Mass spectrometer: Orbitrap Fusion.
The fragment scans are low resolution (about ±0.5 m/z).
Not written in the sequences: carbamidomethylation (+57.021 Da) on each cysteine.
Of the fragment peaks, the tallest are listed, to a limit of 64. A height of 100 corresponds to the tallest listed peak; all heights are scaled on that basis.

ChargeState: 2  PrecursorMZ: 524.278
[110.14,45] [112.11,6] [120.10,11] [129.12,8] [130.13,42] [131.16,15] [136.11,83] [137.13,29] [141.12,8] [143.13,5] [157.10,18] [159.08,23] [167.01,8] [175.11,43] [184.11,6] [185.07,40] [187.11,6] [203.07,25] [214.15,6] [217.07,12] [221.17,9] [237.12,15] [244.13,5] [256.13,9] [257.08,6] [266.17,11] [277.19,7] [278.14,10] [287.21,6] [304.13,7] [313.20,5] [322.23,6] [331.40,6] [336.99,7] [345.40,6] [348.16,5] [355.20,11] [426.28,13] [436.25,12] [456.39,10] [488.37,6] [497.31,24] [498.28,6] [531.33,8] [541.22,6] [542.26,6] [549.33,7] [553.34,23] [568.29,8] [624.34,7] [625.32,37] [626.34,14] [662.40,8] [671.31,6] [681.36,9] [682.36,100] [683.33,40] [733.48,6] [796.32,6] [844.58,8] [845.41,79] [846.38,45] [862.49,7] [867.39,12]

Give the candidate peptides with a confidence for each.
1) TTYGGAAAAVR(+10), probability 99%

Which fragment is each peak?
* 136.11 = immonium Y
* 167.01 = y1-H2O
* 175.11 = a2
* 185.07 = y1
* 203.07 = b2
* 266.17 = y2-H2O
* 313.20 = y7++
* 348.16 = b3-H2O
* 355.20 = y3
* 426.28 = y4
* 497.31 = y5
* 498.28 = y5 isotope
* 568.29 = y6
* 625.32 = y7
* 626.34 = y7 isotope
* 682.36 = y8
* 683.33 = y8 isotope
* 845.41 = y9
* 846.38 = y9 isotope

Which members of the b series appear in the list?
b2.

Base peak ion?
The signal at m/z 682.36 corresponds to y8, namely the last 8 residues (GGAAAAVR), charge 1+.

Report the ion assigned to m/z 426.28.
That's y4 at m/z 426.28, in other words the last 4 residues (AAVR), charge 1+.